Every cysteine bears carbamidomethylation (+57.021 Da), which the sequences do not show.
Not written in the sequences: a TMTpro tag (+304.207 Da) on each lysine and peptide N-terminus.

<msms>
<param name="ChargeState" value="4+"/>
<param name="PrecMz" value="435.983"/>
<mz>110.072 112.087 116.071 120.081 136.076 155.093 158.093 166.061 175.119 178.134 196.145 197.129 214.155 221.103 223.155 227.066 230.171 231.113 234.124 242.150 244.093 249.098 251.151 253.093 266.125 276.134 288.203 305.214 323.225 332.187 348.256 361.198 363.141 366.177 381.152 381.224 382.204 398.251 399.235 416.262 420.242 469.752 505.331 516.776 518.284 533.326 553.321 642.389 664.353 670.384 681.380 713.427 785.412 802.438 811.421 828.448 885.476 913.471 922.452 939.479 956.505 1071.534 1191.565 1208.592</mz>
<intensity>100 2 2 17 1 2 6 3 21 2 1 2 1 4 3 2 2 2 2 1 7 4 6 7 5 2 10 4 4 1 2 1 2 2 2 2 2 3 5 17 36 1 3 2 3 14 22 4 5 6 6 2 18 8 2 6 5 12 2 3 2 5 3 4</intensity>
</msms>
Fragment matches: 175.119: y1, 288.203: y2, 416.262: y3, 553.321: y4, 681.380: y5, 828.448: y6, 956.505: y7, 1071.534: y8, 1208.592: y9, 420.242: b1, 533.326: b2, 670.384: b3, 785.412: b4, 913.471: b5, 158.093: y1-NH3, 398.251: y3-H2O, 399.235: y3-NH3, 664.353: y5-NH3, 811.421: y6-NH3, 939.479: y7-NH3, 1191.565: y9-NH3, 505.331: a2, 642.389: a3, 885.476: a5, 214.155: int QL-CO, 223.155: int LH-CO, 242.150: int QL, 244.093: int DQ, 251.151: int LH, 253.093: int HD, 266.125: int QH, 276.134: int QF, 366.177: int LHD, 381.152: int HDQ, 110.072: Imm-H, 112.087: Imm-R-NH3, 120.081: Imm-F, 305.214: tag ion
Peptide call: DLHDQFQHQLR
Confidence: 0.99
Chemical formula: C70[13C]7H118N22[15N]2O22
Calculated monoisotopic mass: 1739.9028 Da
Intensity explained: 86%
Bond coverage: 10 of 10
From protein: Vacuolar protein sorting-associated protein 11 homolog (VPS11, Q9H270)
Protein's organism: Homo sapiens

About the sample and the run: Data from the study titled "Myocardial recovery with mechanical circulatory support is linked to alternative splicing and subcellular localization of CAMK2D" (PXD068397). Source organism: Homo sapiens. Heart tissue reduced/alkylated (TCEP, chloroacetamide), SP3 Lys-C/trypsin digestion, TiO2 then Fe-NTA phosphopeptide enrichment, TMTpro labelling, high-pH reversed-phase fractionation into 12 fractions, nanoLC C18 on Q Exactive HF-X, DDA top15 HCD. Digestion enzyme: trypsin. The mass spectrometer was Q Exactive HF-X. Charge deconvolution was applied to those fragments whose charge was readable.